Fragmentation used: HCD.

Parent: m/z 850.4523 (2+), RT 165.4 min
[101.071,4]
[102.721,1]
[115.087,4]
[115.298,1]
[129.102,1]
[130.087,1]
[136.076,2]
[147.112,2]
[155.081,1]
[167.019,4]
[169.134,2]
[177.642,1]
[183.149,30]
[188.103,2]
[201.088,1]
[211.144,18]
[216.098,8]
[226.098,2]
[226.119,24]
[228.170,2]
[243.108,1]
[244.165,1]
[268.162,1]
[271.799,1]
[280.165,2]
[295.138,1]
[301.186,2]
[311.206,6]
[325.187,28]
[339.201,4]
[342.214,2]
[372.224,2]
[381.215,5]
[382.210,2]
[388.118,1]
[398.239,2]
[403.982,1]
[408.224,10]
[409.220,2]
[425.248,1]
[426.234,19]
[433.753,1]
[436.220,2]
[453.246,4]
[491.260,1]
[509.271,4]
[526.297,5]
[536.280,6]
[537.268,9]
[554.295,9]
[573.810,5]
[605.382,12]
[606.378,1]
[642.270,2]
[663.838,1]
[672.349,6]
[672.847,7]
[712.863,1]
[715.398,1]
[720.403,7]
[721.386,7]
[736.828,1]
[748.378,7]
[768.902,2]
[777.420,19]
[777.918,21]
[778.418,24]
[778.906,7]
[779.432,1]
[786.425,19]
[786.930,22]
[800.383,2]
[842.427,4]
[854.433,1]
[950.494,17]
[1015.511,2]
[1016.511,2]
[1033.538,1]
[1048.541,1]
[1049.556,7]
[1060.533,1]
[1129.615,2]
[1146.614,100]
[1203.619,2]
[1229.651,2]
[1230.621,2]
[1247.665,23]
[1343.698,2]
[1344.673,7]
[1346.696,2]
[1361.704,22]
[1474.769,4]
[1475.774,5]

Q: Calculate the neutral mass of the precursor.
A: 1698.890 Da. Working: subtract the proton mass 1.00728 from the m/z, then multiply by 2.

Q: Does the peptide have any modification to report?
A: Negative.

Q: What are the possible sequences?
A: GAPLNTPVTEDRFGIL
Probability correct: 0.99

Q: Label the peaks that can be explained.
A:
101.07	a2
183.15	internal PL-CO
188.10	internal NT-CO
211.14	internal PL
216.10	internal NT
226.12	b3
311.21	a4
325.19	internal PLN
339.20	b4
425.25	a5
426.23	internal PLNT
436.22	b5-NH3
453.25	b5
526.30	a6
536.28	b6-H2O
537.27	b6-NH3
554.30	b6
573.81	y10²⁺
605.38	y5
672.35	y12-H2O²⁺
672.85	y12-NH3²⁺
720.40	y6
777.42	y14-H2O²⁺
777.92	y14-NH3²⁺
778.42	y14-NH3²⁺ iso1
786.43	y14²⁺
786.93	y14²⁺ iso1
950.49	y8
1049.56	y9
1146.61	y10
1229.65	y11-H2O
1247.67	y11
1343.70	y12-H2O
1344.67	y12-NH3
1361.70	y12

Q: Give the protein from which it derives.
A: Electron transfer flavoprotein-ubiquinone oxidoreductase, mitochondrial (ETFDH, Q16134), residues 135 to 150.

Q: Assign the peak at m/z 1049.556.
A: The ion y9 accounts for m/z 1049.556: the last 9 residues (VTEDRFGIL), charge 1+.

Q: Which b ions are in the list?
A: b3, b4, b5 and b6.